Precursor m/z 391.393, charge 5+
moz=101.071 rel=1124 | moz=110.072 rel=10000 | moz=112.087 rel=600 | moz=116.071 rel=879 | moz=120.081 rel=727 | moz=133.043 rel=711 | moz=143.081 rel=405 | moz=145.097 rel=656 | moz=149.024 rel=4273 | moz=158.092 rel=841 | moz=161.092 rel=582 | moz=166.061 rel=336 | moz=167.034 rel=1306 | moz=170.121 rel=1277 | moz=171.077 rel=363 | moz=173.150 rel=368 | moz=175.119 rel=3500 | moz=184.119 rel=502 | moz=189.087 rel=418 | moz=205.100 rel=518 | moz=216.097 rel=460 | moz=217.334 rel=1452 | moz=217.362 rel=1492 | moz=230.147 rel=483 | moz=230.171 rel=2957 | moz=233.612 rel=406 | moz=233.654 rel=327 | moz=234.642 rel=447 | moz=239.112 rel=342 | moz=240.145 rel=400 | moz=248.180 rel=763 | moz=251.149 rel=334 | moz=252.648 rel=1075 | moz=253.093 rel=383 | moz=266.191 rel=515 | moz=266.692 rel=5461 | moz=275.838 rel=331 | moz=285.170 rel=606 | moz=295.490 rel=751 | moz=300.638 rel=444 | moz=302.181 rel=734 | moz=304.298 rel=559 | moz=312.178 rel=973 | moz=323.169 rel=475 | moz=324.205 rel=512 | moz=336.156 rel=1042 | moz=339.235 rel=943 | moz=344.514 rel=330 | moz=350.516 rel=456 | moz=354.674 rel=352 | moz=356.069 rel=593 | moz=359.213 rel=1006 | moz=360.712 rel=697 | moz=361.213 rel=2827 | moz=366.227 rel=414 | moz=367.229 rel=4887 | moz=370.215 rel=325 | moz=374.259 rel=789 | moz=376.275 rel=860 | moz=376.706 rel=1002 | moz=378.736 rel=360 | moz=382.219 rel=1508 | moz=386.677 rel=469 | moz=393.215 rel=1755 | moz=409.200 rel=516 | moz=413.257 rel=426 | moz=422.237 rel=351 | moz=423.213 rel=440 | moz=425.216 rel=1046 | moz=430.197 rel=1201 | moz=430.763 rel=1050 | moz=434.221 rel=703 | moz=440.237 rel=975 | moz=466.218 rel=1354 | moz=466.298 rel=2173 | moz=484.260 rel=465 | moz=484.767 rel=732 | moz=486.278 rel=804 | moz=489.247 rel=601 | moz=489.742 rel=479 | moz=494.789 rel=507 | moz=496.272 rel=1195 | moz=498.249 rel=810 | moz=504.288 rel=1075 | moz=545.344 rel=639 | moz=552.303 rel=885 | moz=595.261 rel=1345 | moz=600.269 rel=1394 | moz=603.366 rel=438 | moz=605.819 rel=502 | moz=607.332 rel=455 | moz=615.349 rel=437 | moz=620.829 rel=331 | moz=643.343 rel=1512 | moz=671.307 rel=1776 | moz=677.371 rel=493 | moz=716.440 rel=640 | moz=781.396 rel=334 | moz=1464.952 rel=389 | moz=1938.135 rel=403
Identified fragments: 175.12 [y1+], 312.18 [y2+], 440.24 [y3+], 600.27 [y4+], 300.64 [y4++], 671.31 [y5+], 336.16 [y5++], 386.68 [y6++], 430.20 [y7++], 359.21 [b1+], 496.27 [b2+], 643.34 [b3+], 434.22 [b5++], 498.25 [b6++], 158.09 [y1-NH3+], 423.21 [y3-NH3+], 425.22 [b5-H2O++], 489.25 [b6-H2O++], 615.35 [a3+], 101.07 [immonium Q], 110.07 [immonium H], 112.09 [immonium R-NH3], 120.08 [immonium F], 133.04 [immonium C(cam)], 230.17 [intact tag]
Putative peptide: (+229.16)-EHFHSQVSTAC(+57.02)QHR (confidence 0.99)
Modifications: a TMT 6/10/11-plex tag on the N-terminus and carbamidomethylation on C11
Theoretical neutral mass: 1951.9274 Da
Bonds covered: 12 of 13
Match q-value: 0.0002
Protein's organism: Rattus norvegicus
Precursor neutral mass: 1951.929 Da
Order not fixed by the main ion series: H4-S5

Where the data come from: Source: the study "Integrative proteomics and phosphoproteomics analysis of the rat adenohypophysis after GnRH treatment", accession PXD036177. Sample organism: Rattus norvegicus. The protein sample was treated with trypsin for digestion. Acquisition: HCD on Q Exactive HF.